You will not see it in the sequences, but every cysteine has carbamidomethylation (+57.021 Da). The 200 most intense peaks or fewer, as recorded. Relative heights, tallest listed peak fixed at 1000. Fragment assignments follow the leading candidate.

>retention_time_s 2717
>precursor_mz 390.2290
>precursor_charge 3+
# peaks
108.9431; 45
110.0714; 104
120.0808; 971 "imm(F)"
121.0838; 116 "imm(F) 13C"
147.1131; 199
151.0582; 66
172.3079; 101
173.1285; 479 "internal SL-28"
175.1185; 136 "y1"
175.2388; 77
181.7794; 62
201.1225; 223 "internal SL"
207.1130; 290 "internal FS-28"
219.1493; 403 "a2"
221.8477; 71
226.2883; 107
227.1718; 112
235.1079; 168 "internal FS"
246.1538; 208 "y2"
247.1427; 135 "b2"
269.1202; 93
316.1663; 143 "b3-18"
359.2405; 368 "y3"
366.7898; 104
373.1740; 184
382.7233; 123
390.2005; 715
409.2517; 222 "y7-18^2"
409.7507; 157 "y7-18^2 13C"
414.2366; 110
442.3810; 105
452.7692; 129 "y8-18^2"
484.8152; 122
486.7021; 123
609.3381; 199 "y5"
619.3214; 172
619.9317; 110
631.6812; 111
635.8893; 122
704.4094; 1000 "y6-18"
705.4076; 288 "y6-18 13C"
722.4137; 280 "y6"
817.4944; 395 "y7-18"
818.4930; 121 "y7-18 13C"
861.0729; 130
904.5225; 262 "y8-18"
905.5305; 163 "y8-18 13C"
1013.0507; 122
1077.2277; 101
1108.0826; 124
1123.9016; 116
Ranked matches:
* VFSLLSYLAR [firm]
Molecular formula: C56H89N13O14; Precursor mass error: -0.0 ppm; Share of listed intensity explained: 65%

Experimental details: Experimental condition: run type: standard. Fragmented using HCD. Source: synthetic peptides.